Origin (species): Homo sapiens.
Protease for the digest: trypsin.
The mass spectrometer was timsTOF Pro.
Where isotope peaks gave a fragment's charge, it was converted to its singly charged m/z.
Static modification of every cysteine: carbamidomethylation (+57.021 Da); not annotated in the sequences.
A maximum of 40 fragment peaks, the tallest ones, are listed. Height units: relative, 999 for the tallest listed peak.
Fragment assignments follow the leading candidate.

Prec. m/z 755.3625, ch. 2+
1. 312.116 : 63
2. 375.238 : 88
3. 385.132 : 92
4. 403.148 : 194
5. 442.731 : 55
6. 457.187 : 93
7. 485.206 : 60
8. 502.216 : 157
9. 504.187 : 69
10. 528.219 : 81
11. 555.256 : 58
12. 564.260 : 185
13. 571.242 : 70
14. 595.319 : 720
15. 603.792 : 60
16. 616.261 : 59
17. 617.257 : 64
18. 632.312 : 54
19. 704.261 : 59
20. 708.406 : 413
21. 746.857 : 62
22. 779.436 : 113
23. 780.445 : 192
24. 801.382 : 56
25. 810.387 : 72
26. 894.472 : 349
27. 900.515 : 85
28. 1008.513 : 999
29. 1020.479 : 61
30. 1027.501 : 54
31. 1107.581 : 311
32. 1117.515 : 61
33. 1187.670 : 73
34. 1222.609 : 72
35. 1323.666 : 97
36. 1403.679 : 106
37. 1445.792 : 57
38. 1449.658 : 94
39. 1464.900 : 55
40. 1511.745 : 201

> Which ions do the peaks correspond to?
375.238: y3+
595.319: y5+
708.406: y6+
779.436: y7+
894.472: y8+
1008.513: y9+
1107.581: y10+
1222.609: y11+
1323.666: y12+
403.148: b4+
502.216: b5+
616.261: b6+
385.132: b4-H2O+
746.857: precursor-NH3++

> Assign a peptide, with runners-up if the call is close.
DATDVNDALGYVTR
Assignment confidence: almost certain
Other candidates: none found

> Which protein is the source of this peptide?
Collagen alpha-1(VI) chain (COL6A1, P12109), residues 912 to 925.

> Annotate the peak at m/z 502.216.
The peak at m/z 502.216 belongs to b5+, i.e. the first 5 residues (DATDV), charge 1+.

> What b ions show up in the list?
b4, b5 and b6.